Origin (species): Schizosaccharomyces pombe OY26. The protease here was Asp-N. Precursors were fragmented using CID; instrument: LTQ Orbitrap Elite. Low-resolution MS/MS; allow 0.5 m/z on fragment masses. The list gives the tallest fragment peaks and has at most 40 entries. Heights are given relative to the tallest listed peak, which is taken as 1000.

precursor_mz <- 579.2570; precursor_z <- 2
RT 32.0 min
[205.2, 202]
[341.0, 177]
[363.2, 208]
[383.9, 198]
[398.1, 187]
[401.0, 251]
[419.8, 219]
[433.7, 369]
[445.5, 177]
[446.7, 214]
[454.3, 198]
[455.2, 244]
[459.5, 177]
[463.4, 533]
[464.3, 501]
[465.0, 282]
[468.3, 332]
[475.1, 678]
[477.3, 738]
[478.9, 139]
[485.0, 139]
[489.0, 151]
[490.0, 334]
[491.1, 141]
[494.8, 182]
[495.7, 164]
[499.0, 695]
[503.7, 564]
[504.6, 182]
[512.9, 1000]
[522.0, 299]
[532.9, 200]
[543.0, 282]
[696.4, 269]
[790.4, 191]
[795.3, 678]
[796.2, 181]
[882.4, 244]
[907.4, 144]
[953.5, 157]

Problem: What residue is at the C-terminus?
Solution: Aspartate [D].

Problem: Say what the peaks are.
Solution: {"205.2": "y2", "363.2": "y4", "790.4": "y8", "522.0": "y10 2+", "696.4": "b6", "795.3": "b7", "882.4": "b8", "953.5": "b9", "477.3": "b9 2+", "468.3": "a4 or b9-H2O 2+", "512.9": "b10 2+ or y10-H2O 2+", "796.2": "b7 13C"}

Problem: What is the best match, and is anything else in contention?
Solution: DDHKEAVSAAD (very high, 99%)

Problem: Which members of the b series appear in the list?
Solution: b6, b7, b8 and b9.